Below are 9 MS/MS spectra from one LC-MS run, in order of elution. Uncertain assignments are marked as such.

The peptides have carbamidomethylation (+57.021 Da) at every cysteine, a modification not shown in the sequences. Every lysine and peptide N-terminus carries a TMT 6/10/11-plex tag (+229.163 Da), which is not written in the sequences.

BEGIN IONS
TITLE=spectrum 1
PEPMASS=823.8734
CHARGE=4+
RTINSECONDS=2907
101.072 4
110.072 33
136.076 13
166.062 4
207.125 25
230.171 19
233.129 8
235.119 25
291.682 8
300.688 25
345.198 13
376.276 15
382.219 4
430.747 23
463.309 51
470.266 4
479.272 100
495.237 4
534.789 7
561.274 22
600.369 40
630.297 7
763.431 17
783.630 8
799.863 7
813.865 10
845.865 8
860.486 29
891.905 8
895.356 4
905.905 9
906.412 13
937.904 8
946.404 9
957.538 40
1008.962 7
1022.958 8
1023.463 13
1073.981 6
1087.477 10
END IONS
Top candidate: DTDS[Phospho]TGSPDRDGM[Oxidation]QPSPHEPPYHSK (uncertain, 45%); alternatively DTDSTGS[Phospho]PDRDGM[Oxidation]QPSPHEPPYHSK (uncertain, 40%); alternatively DTDST[Phospho]GSPDRDGM[Oxidation]QPSPHEPPYHSK (outside chance, 10%)
The peaks do not settle the modification site.
Source protein: SH3-containing GRB2-like protein 3-interacting protein 1 (Sgip1, Q8VD37)
Fragment matches, assuming the first: 101.072 Imm-Q | 110.072 Imm-H | 136.076 Imm-Y | 207.125 int PH-CO | 230.171 cleaved tag | 235.119 int PH | 291.682 y3-H2O++ | 300.688 y3++ | 345.198 b1 | 376.276 y1 | 382.219 y4++ | 430.747 y5++ | 463.309 y2 | 470.266 y6-H2O++ | 479.272 y6++ | 495.237 int PPYH | 534.789 y7-H2O++ | 561.274 b3 | 600.369 y3 | 630.297 b4-H3PO4 | 763.431 y4 | 845.865 b14-H3PO4++ | 860.486 y5 | 937.904 b16-H3PO4++ | 957.538 y6 | 1087.477 b9-H3PO4

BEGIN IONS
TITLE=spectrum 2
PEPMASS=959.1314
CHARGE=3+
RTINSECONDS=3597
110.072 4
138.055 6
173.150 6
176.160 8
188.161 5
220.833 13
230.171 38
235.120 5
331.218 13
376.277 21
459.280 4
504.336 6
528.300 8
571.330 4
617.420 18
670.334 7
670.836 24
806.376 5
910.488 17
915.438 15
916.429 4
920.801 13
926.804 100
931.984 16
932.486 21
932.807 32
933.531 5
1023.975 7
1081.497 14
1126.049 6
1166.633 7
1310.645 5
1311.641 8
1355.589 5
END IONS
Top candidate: TQS[Phospho]SGQDGRPQEEPHAEDLQK (favoured, 70%); alternatively TQSS[Phospho]GQDGRPQEEPHAEDLQK (outside chance, 20%)
The peaks do not settle the modification site.
Source protein: Phosphatidylinositol 4-phosphate 5-kinase type-1 gamma (Pip5k1c, O70161)
Fragment matches, assuming the first: 110.072 Imm-H | 230.171 cleaved tag | 331.218 b1 | 376.277 y1 | 459.280 b2 | 504.336 y2 | 528.300 b3-H3PO4 | 617.420 y3 | 806.376 b13-H3PO4++ | 915.438 b7-H3PO4 | 931.984 y14++ | 932.486 y14++ M+1 | 1166.633 y8

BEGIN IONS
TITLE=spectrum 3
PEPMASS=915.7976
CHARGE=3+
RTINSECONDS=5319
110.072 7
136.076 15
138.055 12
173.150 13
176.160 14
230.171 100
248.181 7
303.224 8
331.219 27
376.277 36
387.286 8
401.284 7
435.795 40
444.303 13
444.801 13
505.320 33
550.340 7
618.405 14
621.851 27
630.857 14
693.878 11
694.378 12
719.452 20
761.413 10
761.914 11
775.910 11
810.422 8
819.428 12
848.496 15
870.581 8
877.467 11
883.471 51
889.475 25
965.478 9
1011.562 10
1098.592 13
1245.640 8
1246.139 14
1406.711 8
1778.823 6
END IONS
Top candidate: TIKS[Phospho]PCDSGYSYETIEK (probable, 90%); alternatively TIKSPCDS[Phospho]GYSYETIEK (outside chance, 5%)
The peaks do not settle the modification site.
Error: +4.4 ppm
Source protein: Microtubule-associated protein 1B (Map1b, P14873)
Residues the ladder does not order: S4-Y10
Fragment matches, assuming the first: 136.076 Imm-Y | 230.171 cleaved tag | 303.224 a1 | 331.219 b1 | 376.277 y1 | 401.284 b3++ | 435.795 b4-H3PO4++ | 444.303 b2 | 505.320 y2 | 618.405 y3 | 621.851 b7-H3PO4++ | 693.878 b9-H3PO4++ | 694.378 b9-H3PO4++ M+1 | 719.452 y4 | 848.496 y5 | 870.581 b4-H3PO4 | 1011.562 y6 | 1098.592 y7

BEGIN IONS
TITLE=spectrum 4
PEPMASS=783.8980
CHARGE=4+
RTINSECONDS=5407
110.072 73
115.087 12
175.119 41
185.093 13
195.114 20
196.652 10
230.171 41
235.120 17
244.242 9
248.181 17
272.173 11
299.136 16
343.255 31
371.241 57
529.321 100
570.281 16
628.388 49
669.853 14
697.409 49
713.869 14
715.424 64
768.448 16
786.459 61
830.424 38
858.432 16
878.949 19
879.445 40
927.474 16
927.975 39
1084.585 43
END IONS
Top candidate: LADVSAPSGGPPPPHSPYSGPPSRGS[Phospho]PVR (uncertain, 60%); alternatively LADVSAPSGGPPPPHSPYSGPPS[Phospho]RGSPVR (outside chance, 15%); alternatively LADVSAPSGGPPPPHSPYS[Phospho]GPPSRGSPVR (outside chance, 10%); alternatively LADVSAPSGGPPPPHS[Phospho]PYSGPPSRGSPVR (outside chance, 5%)
The peaks do not settle the modification site.
Source protein: SRC kinase signaling inhibitor 1 (Srcin1, Q9QWI6)
Fragment matches, assuming the first: 110.072 Imm-H | 175.119 y1 | 185.093 int PS | 195.114 int PP | 230.171 cleaved tag | 235.120 int PH | 299.136 int PSGG | 343.255 b1 | 371.241 y3 | 529.321 b3 | 628.388 b4 | 669.853 y13-H3PO4++ | 697.409 b5-H2O | 715.424 b5 | 768.448 b6-H2O | 786.459 b6 | 830.424 y16-H3PO4++ | 878.949 y17-H3PO4++ | 879.445 y17-H3PO4++ M+1 | 927.474 y18-H3PO4++ | 1084.585 b10

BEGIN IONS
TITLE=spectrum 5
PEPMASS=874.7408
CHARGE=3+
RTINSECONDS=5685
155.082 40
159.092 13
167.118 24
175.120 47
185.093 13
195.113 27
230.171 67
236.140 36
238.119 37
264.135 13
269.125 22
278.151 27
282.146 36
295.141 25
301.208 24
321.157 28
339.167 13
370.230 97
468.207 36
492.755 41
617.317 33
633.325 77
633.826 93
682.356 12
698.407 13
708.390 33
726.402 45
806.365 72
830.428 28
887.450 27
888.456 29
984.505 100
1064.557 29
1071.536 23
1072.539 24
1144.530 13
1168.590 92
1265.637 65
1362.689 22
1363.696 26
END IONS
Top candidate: AS[Phospho]PTGTPGTT[Phospho]PPPSPGGGVGGAAWR (favoured, 75%); alternatively AS[Phospho]PTGTPGT[Phospho]TPPPSPGGGVGGAAWR (outside chance, 10%); alternatively AS[Phospho]PTGT[Phospho]PGTTPPPSPGGGVGGAAWR (outside chance, 10%)
The peaks do not settle the modification site.
Source protein: Serine/threonine-protein kinase BRSK1 (Brsk1, Q5RJI5)
Fragment matches, assuming the first: 155.082 int PG | 159.092 Imm-W | 167.118 int PP-CO | 175.120 y1 | 185.093 int PS | 195.113 int PP | 230.171 cleaved tag | 264.135 int PPS-H2O | 269.125 int PGGG | 282.146 int PPS | 301.208 b1 | 339.167 int PSPG | 370.230 b2-H3PO4 | 468.207 b2 | 492.755 y11++ | 617.317 y6 | 633.325 y14++ | 633.826 y14++ M+1 | 726.402 b6-H3PO4 | 806.365 b6-H2O | 830.428 y9 | 887.450 y10 | 888.456 y10 M+1 | 984.505 y11 | 1071.536 y12 | 1072.539 y12 M+1 | 1168.590 y13 | 1265.637 y14 | 1362.689 y15 | 1363.696 y15 M+1

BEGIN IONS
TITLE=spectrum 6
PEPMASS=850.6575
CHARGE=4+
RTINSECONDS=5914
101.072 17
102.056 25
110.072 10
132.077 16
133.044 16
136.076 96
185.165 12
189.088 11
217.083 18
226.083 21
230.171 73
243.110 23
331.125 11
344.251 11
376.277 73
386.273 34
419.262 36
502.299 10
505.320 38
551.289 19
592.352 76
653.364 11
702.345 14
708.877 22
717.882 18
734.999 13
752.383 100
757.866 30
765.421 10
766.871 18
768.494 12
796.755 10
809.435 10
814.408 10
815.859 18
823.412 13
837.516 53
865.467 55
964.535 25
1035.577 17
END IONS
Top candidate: RPVSVS[Phospho]PS[Phospho]SSQEISENQYAVICSEK (favoured, 75%); alternatively RPVSVS[Phospho]PSS[Phospho]SQEISENQYAVICSEK (outside chance, 10%); alternatively RPVSVS[Phospho]PSSS[Phospho]QEISENQYAVICSEK (outside chance, 10%)
The peaks do not settle the modification site.
Source protein: Syntaxin-binding protein 5 (Stxbp5, Q8K400)
Fragment matches, assuming the first: 101.072 Imm-Q | 102.056 Imm-E | 133.044 Imm-C(cam) | 136.076 Imm-Y | 189.088 int SE-CO | 217.083 int SE | 230.171 cleaved tag | 243.110 int NQ | 331.125 int SEN | 376.277 y1 | 386.273 b1 | 419.262 b6-H3PO4++ | 505.320 y2 | 551.289 b8-H3PO4++ | 592.352 y3 | 702.345 b11-H3PO4++ | 752.383 y4 | 766.871 b12-H3PO4++ | 768.494 b5 | 815.859 b12++ | 823.412 b13-H3PO4++ | 837.516 b6-H3PO4 | 865.467 y5 | 964.535 y6 | 1035.577 y7

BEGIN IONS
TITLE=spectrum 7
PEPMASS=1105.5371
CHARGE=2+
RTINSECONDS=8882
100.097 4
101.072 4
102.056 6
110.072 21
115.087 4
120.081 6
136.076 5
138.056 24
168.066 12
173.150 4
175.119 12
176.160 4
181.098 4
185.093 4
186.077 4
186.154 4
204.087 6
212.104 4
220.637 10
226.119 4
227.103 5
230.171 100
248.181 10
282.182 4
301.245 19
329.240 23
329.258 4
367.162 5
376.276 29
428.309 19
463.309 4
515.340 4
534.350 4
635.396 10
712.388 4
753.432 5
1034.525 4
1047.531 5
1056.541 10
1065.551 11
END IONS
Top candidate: VVSS[Phospho]TSEEEEAFTEK (outside chance, 35%); alternatively VVSSTS[Phospho]EEEEAFTEK (outside chance, 25%); alternatively VVSST[Phospho]SEEEEAFTEK (outside chance, 25%)
The peaks do not settle the modification site.
Source protein: Oxidation resistance protein 1 (Oxr1, Q4KMM3)
Fragment matches, assuming the first: 102.056 Imm-E | 120.081 Imm-F | 230.171 cleaved tag | 301.245 a1 | 329.240 b1 | 376.276 y1 | 428.309 b2 | 515.340 b3 | 753.432 y4 | 1056.541 prec-H3PO4++

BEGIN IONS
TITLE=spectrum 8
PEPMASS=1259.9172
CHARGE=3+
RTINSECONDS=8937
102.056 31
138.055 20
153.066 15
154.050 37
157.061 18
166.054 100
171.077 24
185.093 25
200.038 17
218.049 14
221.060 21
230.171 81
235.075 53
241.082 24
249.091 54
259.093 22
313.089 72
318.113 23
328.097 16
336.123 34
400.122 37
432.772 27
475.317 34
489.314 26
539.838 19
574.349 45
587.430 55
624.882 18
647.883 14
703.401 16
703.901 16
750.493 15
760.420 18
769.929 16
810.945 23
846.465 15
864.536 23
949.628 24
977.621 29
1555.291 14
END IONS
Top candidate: KYGGITS[Phospho]FENTAIEVDREIAEEEEESM[Oxidation]M[Oxidation] (probable, 85%)
Error: +5.5 ppm
Source protein: Sodium-dependent proline transporter (Slc6a7, Q6PGE7)
Residues the ladder does not order: S7-E25
Fragment matches: 102.056 Imm-E | 166.054 y1 | 230.171 cleaved tag | 249.091 y2-CH4SO | 313.089 y2 | 336.123 y3-CH4SO | 400.122 y3 | 432.772 b4++ | 489.314 b5++ | 539.838 b6++ | 574.349 b7-H3PO4++ | 587.430 b1 | 647.883 b8-H3PO4++ | 750.493 b2 | 864.536 b4 | 949.628 a5 | 977.621 b5

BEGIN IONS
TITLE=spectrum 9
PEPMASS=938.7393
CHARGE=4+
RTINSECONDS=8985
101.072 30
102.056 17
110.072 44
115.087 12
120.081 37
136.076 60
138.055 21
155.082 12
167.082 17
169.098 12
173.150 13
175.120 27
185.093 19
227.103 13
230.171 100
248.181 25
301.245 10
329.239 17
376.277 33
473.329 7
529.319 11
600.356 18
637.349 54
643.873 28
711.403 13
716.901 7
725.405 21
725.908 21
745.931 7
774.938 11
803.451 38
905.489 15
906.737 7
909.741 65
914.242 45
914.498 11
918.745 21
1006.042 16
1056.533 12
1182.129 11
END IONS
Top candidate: VAEQTFIKDDYLETLSS[Phospho]PKECGLGQR (uncertain, 60%); alternatively VAEQTFIKDDY[Phospho]LETLSSPKECGLGQR (outside chance, 10%); alternatively VAEQTFIKDDYLETLS[Phospho]SPKECGLGQR (outside chance, 10%); alternatively VAEQTFIKDDYLET[Phospho]LSSPKECGLGQR (outside chance, 5%)
The peaks do not settle the modification site.
Source protein: SH3-containing GRB2-like protein 3-interacting protein 1 (Sgip1, Q8VD37)
Fragment matches, assuming the first: 101.072 Imm-Q | 102.056 Imm-E | 120.081 Imm-F | 136.076 Imm-Y | 175.120 y1 | 230.171 cleaved tag | 301.245 a1 | 329.239 b1 | 529.319 b3 | 637.349 y9++ | 745.931 b9++ | 803.451 b10++ | 905.489 b6 | 914.242 prec-H3PO4++++ | 914.498 int PKECGL | 1006.042 b13++

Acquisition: Sample source (organism): Mus musculus. The sample: method: TMT labelled, phosphopeptide enrichment, LC-MS/MS. Proteins were digested with trypsin. Fragmentation used: HCD.